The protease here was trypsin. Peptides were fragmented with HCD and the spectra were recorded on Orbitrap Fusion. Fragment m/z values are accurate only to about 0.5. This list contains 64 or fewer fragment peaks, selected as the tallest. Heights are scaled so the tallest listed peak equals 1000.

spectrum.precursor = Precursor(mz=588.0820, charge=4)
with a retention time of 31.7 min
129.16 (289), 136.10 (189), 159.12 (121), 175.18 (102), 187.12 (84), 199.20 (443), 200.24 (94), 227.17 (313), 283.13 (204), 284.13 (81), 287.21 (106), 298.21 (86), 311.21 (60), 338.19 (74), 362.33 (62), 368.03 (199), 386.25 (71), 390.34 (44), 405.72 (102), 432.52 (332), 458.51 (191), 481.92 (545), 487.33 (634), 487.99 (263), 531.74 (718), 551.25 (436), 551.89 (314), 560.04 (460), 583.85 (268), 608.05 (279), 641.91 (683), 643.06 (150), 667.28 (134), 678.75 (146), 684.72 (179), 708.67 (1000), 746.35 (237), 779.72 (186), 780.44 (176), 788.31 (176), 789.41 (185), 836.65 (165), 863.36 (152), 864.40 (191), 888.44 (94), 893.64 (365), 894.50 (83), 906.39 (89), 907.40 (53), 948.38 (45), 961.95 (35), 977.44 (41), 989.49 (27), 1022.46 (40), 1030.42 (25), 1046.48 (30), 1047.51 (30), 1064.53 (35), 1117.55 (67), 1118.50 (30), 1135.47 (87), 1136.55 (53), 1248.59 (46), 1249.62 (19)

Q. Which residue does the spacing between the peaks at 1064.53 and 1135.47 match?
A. Delta = 70.94; match: alanine (A) (residue mass 71.04).

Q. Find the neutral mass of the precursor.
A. Applying (m/z − 1.00728) × 4 yields 2348.299 Da.

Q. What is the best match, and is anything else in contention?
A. LLAEHNLDASAIKGTGVGGRLTR
Confidence in the match: 0.99

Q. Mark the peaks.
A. y21^3+ or b14-H2O^2+ (708.67), b16^3+ (531.74), y19^3+ (641.91), y10^2+ (487.33), y15^3+ (481.92), a2 (199.20), y11^2+ (551.25), y18^2+ (893.64), b2 (227.17), y12^2+ (608.05), parent-H2O^4+ (583.85), y22^3+ (746.35), b5^2+ (283.13), y11^3+ (368.03), y14^3+ (458.51), y20^3+ (684.72), y16^2+ (780.44), y17^2+ (836.65), y1 (175.18), y12^3+ (405.72), b8-H2O (888.44), b8 (906.39), b11 (1135.47), b3 (298.21), b11-H2O (1117.55), b8 13C (907.40), b11 13C (1136.55), b12 (1248.59), b9 (977.44), y19^2+ (961.95), b10 (1064.53), b10-NH3 (1047.51), b10-H2O (1046.48), b11-H2O 13C (1118.50), b12 13C (1249.62)